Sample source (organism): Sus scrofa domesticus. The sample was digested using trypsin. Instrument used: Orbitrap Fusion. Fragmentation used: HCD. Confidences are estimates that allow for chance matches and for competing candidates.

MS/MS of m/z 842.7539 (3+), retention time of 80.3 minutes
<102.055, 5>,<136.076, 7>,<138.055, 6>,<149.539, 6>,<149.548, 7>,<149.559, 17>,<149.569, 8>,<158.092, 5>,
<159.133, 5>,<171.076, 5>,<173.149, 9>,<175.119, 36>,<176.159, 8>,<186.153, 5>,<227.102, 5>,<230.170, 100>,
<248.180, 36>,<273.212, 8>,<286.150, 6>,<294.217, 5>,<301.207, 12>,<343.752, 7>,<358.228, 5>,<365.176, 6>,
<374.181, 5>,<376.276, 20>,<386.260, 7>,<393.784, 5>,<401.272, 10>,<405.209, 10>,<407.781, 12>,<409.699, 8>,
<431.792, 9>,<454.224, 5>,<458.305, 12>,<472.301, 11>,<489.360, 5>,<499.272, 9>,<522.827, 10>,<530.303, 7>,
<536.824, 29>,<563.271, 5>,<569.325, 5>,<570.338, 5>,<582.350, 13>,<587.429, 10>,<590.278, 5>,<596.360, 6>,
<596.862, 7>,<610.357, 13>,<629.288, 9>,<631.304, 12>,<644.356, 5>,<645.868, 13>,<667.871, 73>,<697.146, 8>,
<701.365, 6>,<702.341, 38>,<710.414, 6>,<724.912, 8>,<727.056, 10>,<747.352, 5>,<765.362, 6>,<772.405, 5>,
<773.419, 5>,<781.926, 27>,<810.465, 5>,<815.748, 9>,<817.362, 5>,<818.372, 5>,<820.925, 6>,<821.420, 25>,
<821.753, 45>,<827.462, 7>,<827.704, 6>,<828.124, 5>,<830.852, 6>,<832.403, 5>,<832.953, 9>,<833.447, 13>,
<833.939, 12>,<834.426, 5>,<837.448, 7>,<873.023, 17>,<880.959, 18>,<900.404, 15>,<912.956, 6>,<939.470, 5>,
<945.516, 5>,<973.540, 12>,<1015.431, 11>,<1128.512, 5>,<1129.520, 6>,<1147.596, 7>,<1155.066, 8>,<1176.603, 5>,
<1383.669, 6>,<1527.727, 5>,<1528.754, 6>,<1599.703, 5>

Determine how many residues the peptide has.
Length: 17 residues.

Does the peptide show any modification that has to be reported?
Yes, report a TMT 6/10/11-plex tag on the N-terminus, a TMT 6/10/11-plex tag on K1 and oxidation on M10.

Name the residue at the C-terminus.
Arginine (R)

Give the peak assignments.
y1 +R: 175.119
y3 +TE: 405.209
y5 +PE: 631.304
y6 +A: 702.341
y7 +D: 817.362
b1 +(tmt)-K(tmt): 587.429
b1^2: 294.217
b2^2 +V: 343.752
b3^2 +Q: 407.781
b4^2 +E: 472.301
b5^2 +E: 536.824
b6^2 +F: 610.357
b7^2 +D: 667.871
b9^2 +ID: 781.926
b11^2 +M(ox)D: 912.956
y1-NH3: 158.092
y2-H2O: 286.150
y8-CH4SO: 900.404
y9-CH4SO: 1015.431
y10-CH4SO: 1128.512
b9-NH3^2: 773.419
b12-H2O^2: 939.470
p-CH4SO^3: 821.420
E immonium: 102.055
cleaved tag: 230.170
y7 M+1: 818.372
p-CH4SO^3 M+1: 821.753
y10-CH4SO M+1: 1129.520

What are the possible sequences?
* (tmt)-K(tmt)VQEEFDIDM(ox)DAPETER	0.99

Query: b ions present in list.
b1, b2, b3, b4, b5, b6, b7, b9 and b11.

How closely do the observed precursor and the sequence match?
Using the theoretical m/z of 842.7527, one obtains an error of +1.5 ppm.

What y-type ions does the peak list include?
y1, y3, y5, y6 and y7.